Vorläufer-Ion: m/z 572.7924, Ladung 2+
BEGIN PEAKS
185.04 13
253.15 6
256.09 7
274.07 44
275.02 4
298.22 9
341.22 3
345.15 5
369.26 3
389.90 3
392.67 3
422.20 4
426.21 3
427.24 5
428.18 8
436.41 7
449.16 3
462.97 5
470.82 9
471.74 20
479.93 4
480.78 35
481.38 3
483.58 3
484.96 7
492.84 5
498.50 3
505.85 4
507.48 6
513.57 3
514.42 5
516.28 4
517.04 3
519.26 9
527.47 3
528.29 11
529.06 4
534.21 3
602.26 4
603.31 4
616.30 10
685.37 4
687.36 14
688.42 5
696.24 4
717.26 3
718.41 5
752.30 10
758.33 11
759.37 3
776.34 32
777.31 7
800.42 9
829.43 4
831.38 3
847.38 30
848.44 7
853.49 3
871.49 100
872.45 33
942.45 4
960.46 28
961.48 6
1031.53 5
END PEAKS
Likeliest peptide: IALAC(cam)RDAPSA
Confidence in the match: very strong, 99%
Runners-up: none found
Formula: C47H81N15O16S | Calculated mass: 1143.5706 Da | Intensity explained: 73% | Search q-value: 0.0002 | Protein's organism: Schizosaccharomyces pombe | Observed mass: 1143.570 Da | Order not fixed by the main ion series: P9-S10
Annotation: 871.49: b8 | 274.07: y3 | 480.78: y9(2+) | 872.45: b8 M+1 | 776.34: y7 | 847.38: y8 | 960.46: y9 | 471.74: y9-18(2+) | 185.04: b2 | 528.29: b10(2+) | 758.33: y7-18 | 616.30: y6 | 800.42: b7 | 519.26: b10-18(2+) | 298.22: b3 | 777.31: y7 M+1 | 256.09: y3-18 | 848.44: y8 M+1 | 961.48: y9 M+1 | 345.15: y4 | 1031.53: y10 | 685.37: b6 | 942.45: y9-18 | 829.43: y8-18 | 516.28: y10(2+) | 369.26: b4 | 853.49: b8-18 | 341.22: a4

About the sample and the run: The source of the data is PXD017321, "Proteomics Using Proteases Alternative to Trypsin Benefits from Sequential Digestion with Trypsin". Sample source (organism): Schizosaccharomyces pombe OY26. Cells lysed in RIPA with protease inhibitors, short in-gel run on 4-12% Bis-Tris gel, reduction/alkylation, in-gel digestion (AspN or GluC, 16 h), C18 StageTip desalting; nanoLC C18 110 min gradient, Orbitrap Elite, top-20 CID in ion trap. Sample details: strain: oy26; material: whole cell lysate; extract: in-gel digest with GluC. Proteolytic enzyme: Glu-C. Setup: LTQ Orbitrap Elite, CID. Fragments were measured at unit resolution, so match them within 0.5 m/z.